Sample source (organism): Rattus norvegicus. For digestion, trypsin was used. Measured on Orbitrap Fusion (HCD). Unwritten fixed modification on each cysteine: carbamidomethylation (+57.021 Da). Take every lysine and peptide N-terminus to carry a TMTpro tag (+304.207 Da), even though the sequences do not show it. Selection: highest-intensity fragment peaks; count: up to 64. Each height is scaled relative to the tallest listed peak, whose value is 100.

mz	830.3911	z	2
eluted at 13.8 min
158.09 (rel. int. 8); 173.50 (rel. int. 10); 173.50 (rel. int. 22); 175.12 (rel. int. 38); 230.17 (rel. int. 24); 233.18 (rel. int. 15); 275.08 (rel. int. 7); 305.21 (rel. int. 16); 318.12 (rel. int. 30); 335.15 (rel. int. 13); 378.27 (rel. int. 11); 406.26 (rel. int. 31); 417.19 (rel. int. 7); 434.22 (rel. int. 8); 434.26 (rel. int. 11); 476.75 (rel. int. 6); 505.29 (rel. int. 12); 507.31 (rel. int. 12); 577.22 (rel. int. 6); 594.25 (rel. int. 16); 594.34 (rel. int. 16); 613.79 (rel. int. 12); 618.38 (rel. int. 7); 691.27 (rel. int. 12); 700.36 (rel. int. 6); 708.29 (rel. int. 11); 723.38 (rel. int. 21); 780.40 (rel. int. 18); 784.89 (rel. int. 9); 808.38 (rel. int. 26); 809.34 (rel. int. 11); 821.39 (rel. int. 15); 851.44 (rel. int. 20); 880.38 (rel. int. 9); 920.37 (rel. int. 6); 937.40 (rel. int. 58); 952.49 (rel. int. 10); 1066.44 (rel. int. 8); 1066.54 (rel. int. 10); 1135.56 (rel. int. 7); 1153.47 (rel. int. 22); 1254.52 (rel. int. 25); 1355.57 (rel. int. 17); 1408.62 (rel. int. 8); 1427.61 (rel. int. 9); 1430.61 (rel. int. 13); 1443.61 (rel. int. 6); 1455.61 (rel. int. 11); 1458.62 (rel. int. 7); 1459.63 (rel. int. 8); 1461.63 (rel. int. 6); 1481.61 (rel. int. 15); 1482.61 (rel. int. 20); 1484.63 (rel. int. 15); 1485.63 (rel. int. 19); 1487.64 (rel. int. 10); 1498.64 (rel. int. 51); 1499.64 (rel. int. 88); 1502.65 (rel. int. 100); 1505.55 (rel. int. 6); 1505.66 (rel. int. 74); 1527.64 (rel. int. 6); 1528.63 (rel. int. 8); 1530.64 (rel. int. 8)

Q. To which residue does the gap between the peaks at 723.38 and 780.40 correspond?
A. Peak-to-peak difference 57.02; matches glycine (G), residue mass 57.02.

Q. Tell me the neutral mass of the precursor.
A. 1658.768 Da [(m/z − 1.00728) × 2].

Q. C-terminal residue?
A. Arginine [R].

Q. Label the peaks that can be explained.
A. 937.40 = y(8) | 175.12 = y(1) | 406.26 = b(1) | 318.12 = y(2)-NH3 | 1254.52 = y(11) | 1153.47 = y(10) | 723.38 = b(4) | 851.44 = b(6) | 780.40 = b(5) | 305.21 = whole tag | 594.34 = b(3) | 594.25 = y(4) | 821.39 = precursor-H2O(2+) | 335.15 = y(2) | 507.31 = b(2) | 691.27 = y(5)-NH3 | 708.29 = y(5) | 378.27 = a(1) | 809.34 = y(6) | 1066.54 = b(8) | 952.49 = b(7) | 880.38 = y(7) | 1066.44 = y(9) | 434.22 = y(3) | 158.09 = y(1)-NH3 | 417.19 = y(3)-NH3 | 577.22 = y(4)-NH3 | 920.37 = y(8)-NH3

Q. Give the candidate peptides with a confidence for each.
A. {"TTSEGATNCVCR": 0.99}

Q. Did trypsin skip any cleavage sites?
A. The peptide contains none.

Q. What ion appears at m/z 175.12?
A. What appears at m/z 175.12 is y(1), namely the last residue (R), charge 1+.

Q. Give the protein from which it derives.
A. receptor protein-tyrosine kinase (Ephb2, F1MAJ0), residues 407 to 418 (other genes whose proteins hold it: 1).

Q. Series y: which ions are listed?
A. y1, y2, y3, y4, y5, y6, y7, y8, y9, y10 and y11.